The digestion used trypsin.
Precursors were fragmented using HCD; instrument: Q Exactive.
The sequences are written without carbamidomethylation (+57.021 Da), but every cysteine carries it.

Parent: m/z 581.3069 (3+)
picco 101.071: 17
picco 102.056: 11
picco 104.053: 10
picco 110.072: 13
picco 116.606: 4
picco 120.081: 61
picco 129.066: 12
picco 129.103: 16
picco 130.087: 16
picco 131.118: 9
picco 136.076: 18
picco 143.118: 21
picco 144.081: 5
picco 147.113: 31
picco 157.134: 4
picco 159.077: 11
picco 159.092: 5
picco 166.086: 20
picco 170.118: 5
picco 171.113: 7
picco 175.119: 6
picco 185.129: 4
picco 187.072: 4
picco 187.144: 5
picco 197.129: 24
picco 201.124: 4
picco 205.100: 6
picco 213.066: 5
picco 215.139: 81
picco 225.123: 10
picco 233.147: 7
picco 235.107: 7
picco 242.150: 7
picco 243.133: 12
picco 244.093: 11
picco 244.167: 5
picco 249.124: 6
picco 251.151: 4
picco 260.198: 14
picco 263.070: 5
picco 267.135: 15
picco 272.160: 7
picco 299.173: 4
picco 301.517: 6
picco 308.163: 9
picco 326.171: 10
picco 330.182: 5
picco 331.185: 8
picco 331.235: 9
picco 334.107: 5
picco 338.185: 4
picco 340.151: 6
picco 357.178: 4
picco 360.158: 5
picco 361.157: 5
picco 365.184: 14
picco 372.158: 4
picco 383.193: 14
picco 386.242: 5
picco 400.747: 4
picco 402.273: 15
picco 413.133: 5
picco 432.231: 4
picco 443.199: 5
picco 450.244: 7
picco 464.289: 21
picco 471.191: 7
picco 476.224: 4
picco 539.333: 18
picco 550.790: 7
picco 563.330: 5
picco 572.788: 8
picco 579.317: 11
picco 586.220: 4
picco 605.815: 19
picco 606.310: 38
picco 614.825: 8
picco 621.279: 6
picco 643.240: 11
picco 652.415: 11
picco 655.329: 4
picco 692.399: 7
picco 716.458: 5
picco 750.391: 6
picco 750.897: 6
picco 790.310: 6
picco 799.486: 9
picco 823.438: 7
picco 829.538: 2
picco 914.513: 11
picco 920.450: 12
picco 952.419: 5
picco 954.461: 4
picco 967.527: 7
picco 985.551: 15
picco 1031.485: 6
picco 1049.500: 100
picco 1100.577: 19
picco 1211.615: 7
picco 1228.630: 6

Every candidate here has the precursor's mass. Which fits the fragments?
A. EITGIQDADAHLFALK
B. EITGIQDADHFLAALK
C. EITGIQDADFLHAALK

The peptide is EITGIQDADFLHAALK (C).

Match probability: 0.99
Peaks accounted for: 101.071 (Q immonium), 102.056 (a1), 110.072 (H immonium), 120.081 (F immonium), 129.103 (y1-H2O), 130.087 (y1-NH3), 143.118 (internal-GI-CO), 147.113 (y1), 157.134 (internal-AL-CO), 159.077 (internal-TG), 171.113 (internal-GI), 185.129 (internal-AL), 187.072 (internal-DA), 215.139 (a2), 225.123 (b2-H2O), 242.150 (internal-IQ), 243.133 (b2), 244.093 (internal-QD), 251.151 (internal-LH), 260.198 (y2), 272.160 (internal-ITG), 299.173 (internal-GIQ), 326.171 (b3-H2O), 331.235 (y3), 357.178 (internal-IQD), 383.193 (b4-H2O), 402.273 (y4), 539.333 (y5), 550.790 (y10++), 605.815 (y11-H2O++), 606.310 (y11-NH3++), 614.825 (y11++), 652.415 (y6), 750.391 (y14++), 750.897 (y14++ 13C), 799.486 (y7), 914.513 (y8), 985.551 (y9), 1100.577 (y10), 1211.615 (y11-NH3), 1228.630 (y11)